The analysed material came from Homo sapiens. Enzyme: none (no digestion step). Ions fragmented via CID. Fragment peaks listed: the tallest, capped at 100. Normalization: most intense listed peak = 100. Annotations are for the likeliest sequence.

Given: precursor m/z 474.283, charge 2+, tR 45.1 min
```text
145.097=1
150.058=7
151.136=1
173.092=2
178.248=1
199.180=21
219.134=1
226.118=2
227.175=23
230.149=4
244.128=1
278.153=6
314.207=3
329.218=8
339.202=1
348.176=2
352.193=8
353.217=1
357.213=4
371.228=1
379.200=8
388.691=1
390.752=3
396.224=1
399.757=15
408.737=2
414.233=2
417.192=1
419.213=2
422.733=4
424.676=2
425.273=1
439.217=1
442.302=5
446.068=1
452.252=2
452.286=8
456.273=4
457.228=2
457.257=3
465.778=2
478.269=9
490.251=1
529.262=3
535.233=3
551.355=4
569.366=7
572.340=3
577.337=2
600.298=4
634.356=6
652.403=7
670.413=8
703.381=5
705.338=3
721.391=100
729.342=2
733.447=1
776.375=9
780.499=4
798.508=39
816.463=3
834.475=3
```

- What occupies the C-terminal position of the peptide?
  Methionine, i.e. M.

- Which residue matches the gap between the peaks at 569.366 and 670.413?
  Gap of 101.047 observed, consistent with residue mass 101.048 for threonine (T).

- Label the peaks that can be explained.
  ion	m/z
y1 +M	150.06
y2 +K	278.15
y3 +T	379.20
y4 +V	478.27
y5 +V	577.34
y6 +G	634.36
y7 +S	721.39
y8 +L	834.48
b2 +IL	227.18
b3 +S	314.21
b4 +G	371.23
b6 +VV	569.37
b7 +T	670.41
b8 +K	798.51
b8++	399.76
y7-H2O	703.38
y7-H2O++	352.19
y8-H2O	816.46
y8-H2O++	408.74
b4-H2O	353.22
b5-H2O	452.29
b6-H2O	551.36
b7-H2O	652.40
b8-H2O	780.50
b8-H2O++	390.75
a2	199.18
internal SGV-H2O	226.12
internal TK	230.15
internal SGV	244.13
internal VTK	329.22
internal LSGV	357.21

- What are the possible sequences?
  ILSGVVTKM (0.99)

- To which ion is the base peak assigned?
  The signal at m/z 721.391 is annotated y7: the last 7 residues (SGVVTKM), charge 1+.

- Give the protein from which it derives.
  Small ribosomal subunit protein uS17 (RPS11, P62280), residues 72 to 80.

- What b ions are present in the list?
  b2, b3, b4, b6, b7 and b8.